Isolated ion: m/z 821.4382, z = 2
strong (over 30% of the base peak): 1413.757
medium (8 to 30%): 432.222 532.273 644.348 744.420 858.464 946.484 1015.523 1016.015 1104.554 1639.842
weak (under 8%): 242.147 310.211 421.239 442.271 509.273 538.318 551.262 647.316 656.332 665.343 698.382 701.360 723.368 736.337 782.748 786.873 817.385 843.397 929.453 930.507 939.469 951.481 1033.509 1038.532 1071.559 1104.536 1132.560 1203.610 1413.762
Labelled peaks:
- 946.484: y8
- 1033.509: y9
- 1104.554: y10
- 1203.610: y11
- 1413.757: y13
- 538.318: b5
- 1038.532: b10
- 929.453: y8-NH3
- 1015.523: y9-H2O
- 698.382: y13-H2O++
- 421.239: b4-H2O
- 242.147: IQ internal
- 310.211: VPL internal
Candidates, best first:
  EVPLVASNDIESIQK	probable
Modified residues: none
Chemical formula: C71H120N18O26
Mass error: -0.2 ppm
Share of listed intensity explained: 49%
Cleavages seen: 6 of 14
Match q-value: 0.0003
Order taken from the database: E1-V2, P3-L4, N8-I10, E11-K15

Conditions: The digest was prepared with trypsin.